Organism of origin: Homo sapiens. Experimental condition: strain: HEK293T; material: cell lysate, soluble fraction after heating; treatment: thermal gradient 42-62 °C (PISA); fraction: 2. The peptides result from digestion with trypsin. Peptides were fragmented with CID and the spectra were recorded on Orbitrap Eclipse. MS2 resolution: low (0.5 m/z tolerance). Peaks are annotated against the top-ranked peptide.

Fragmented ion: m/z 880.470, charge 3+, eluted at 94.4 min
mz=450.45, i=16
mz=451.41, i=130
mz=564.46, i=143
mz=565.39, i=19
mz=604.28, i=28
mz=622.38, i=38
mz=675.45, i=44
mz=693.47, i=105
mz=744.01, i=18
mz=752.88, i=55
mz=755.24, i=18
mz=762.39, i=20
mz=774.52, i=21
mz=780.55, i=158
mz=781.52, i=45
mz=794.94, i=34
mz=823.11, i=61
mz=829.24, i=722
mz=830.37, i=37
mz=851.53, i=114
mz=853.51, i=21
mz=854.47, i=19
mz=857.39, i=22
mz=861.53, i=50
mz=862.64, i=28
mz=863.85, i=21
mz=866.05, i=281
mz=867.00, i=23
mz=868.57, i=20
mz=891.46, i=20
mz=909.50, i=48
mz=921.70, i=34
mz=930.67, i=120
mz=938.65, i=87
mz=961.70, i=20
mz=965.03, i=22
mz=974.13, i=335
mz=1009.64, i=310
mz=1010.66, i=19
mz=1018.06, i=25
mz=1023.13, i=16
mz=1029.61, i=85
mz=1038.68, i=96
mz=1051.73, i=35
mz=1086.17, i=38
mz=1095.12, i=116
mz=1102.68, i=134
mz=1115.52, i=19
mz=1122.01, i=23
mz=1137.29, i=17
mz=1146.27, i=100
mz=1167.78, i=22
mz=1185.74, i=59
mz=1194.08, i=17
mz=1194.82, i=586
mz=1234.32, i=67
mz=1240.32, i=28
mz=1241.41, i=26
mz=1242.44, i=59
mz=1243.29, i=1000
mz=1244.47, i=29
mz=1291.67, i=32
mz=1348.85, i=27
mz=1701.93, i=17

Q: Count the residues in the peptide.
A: A total of 22 residues.

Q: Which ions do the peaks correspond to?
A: y1 +K[+304.2071] 451.41 | y2 +L 564.46 | y4 +SE 780.55 | y6 +SA 938.65 | y7 +L 1051.73 | y10 +PSI 1348.85 | y11 2+ +R 752.88 | y13 2+ +PE 866.05 | y16 2+ +ASE 1009.64 | y17 2+ +W 1102.68 | y18 2+ +S 1146.27 | y19 2+ +P 1194.82 | y20 2+ +P 1243.29 | y20 3+ 829.24 | b6 622.38 | b9 +ASE 909.50 | b12 +PER 1291.67 | b15 2+ +PSI 794.94 | b16 +L 1701.93 | b20 2+ 1038.68 | b21 2+ +L 1095.12 | y19-H2O 2+ 1185.74 | y20-H2O 2+ 1234.32 | b6-H2O 604.28 | b8-H2O 762.39 | b20-H2O 2+ 1029.61 | b21-H2O 2+ 1086.17 | y3 or b7 693.47 | y5 or b16 2+ 851.53 | b18 2+ or y14 2+ 930.67 | y15 2+ or b19 2+ 974.13 | y2 isotope 565.39 | y4 isotope 781.52

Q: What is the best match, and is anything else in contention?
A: GPPPSWASEPERPSILSASELK[+304.2071]
ID confidence: secure, 99%

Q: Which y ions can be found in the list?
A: y1, y2, y4, y6, y7, y10, y11, y13, y16, y17, y18, y19 and y20.

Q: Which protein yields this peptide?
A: Protein PRRC2C (PRRC2C, Q9Y520), residues 282 to 303.